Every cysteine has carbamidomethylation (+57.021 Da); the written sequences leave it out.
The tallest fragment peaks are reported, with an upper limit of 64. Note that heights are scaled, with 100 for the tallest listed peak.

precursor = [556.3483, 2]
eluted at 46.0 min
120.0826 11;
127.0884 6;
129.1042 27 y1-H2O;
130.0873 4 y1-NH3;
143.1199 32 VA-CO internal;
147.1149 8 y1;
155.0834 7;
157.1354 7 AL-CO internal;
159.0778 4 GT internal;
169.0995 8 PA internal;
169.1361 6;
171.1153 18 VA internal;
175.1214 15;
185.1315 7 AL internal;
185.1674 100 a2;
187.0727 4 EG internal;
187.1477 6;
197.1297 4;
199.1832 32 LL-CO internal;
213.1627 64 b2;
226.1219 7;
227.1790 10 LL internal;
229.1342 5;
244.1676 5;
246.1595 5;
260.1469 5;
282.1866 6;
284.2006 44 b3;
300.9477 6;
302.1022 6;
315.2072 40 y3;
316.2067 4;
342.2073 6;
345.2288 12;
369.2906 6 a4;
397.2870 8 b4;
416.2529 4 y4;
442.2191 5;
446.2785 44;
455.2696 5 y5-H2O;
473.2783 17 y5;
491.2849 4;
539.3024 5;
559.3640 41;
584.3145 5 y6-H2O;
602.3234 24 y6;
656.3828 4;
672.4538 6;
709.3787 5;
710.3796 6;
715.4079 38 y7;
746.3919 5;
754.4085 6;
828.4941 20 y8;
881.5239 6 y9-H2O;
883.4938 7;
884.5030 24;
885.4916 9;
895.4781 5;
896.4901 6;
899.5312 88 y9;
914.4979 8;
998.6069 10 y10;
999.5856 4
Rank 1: IVALLEGTPAK, 99%
Modifications: none; Calculated mass: 1110.6649 Da; Mass error: +15.4 ppm; Explained intensity: 67%; Cleavages seen: 9 of 10; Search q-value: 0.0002; Protein's organism: Carnobacterium divergens; Neutral mass: 1110.682 Da

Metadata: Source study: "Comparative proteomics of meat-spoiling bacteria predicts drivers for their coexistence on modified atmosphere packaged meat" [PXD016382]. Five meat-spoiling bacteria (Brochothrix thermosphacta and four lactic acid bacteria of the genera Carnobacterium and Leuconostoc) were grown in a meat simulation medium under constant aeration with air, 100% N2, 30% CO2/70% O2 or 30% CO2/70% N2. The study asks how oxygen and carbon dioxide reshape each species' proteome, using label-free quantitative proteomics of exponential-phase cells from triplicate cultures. enzyme=trypsin. Recorded with HCD fragmentation (instrument: Q Exactive HF-X).